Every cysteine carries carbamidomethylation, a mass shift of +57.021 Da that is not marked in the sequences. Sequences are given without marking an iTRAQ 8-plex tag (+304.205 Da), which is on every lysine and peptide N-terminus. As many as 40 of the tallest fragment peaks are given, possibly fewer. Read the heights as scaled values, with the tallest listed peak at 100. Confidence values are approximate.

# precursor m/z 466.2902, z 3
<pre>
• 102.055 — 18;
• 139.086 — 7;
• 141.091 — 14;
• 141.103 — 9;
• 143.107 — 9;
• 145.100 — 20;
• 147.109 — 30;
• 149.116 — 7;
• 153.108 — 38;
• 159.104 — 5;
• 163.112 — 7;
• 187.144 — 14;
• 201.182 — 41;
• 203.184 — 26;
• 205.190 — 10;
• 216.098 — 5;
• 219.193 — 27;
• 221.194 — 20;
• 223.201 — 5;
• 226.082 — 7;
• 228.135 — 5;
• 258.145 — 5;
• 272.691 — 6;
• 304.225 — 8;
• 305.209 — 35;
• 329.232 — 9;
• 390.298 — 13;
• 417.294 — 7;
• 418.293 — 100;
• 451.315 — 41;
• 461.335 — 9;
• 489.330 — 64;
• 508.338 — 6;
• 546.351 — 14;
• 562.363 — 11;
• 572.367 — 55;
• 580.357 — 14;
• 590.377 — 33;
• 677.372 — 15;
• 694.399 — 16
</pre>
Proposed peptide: LATLNEK [moderate]; or LATINEK [very weak]
These differ only by I and L, which have the same mass.
Ions assigned (top candidate):
y1	451.315
y2	580.357
y3	694.399
b1	418.293
b2	489.330
b3	590.377
y3-NH3	677.372
b3-H2O	572.367
a1	390.298
a2	461.335
int. LN	228.135
imm E	102.055
cleaved tag	305.209

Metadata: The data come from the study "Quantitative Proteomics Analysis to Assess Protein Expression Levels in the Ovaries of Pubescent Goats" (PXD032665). The material is from Capra hircus. The sample: strain: Anhui white goat; material: ovary; itraq mix: prepubertal and pubertal ovaries. The digestion used trypsin. The mass spectrometer was Q Exactive HF.